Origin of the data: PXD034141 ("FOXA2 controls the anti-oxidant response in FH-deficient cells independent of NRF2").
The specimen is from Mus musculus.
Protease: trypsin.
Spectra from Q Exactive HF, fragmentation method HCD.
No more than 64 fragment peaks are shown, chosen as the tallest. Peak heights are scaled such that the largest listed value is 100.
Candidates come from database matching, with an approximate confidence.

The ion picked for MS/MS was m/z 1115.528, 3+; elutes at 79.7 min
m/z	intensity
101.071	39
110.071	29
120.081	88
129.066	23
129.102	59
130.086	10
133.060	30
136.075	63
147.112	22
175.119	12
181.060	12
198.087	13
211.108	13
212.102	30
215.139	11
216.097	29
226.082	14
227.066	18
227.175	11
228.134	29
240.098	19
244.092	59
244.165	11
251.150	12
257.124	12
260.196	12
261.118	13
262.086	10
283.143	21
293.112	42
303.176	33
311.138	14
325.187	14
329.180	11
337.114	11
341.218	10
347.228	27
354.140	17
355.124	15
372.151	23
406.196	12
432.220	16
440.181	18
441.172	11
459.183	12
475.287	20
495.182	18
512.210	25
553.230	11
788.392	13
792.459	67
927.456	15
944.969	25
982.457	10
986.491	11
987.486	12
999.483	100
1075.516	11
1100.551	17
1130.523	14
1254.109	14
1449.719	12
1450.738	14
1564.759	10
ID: DQQSAFYEILNM(+15.99)PNLN(+0.98)EEQRN(+0.98)GFIQSLK 75% / DQQSAFYEILNM(+15.99)PNLNEEQ(+0.98)RN(+0.98)GFIQSLK 10% / anything else 15%
Protein match: Immunoglobulin G-binding protein A (spa, P38507)
Position in protein: 103-130
Peak labels, taking the likeliest candidate:
101.071	39	Imm-Q
110.071	29	?
120.081	88	Imm-F
129.066	23	?
129.102	59	y1-H2O+
130.086	10	y1-NH3+
133.060	30	?
136.075	63	Imm-Y
147.112	22	y1+
175.119	12	?
181.060	12	?
198.087	13	?
211.108	13	?
212.102	30	internal PN
215.139	11	?
216.097	29	a2+
226.082	14	b2-H2O+
227.066	18	b2-NH3+
227.175	11	internal IL
228.134	29	internal LN
240.098	19	?
244.092	59	b2+
244.165	11	?
251.150	12	?
257.124	12	internal QQ
260.196	12	y2+
261.118	13	?
262.086	10	internal NM(+15.99)
283.143	21	internal FY-CO
293.112	42	internal YE
303.176	33	?
311.138	14	internal FY
325.187	14	internal PNL
329.180	11	internal IQS
337.114	11	?
341.218	10	internal ILN
347.228	27	y3+
354.140	17	b3-H2O+
355.124	15	b3-NH3+
372.151	23	b3+
406.196	12	internal YEI
432.220	16	?
440.181	18	internal FYE
441.172	11	b4-H2O+
459.183	12	b4+
475.287	20	y4+
495.182	18	?
512.210	25	b5-H2O+
553.230	11	?
788.392	13	?
792.459	67	y7+
927.456	15	?
944.969	25	y16++
982.457	10	?
986.491	11	?
987.486	12	?
999.483	100	?
1075.516	11	y18++
1100.551	17	?
1130.523	14	?
1254.109	14	?
1449.719	12	y12+
1450.738	14	?
1564.759	10	y13+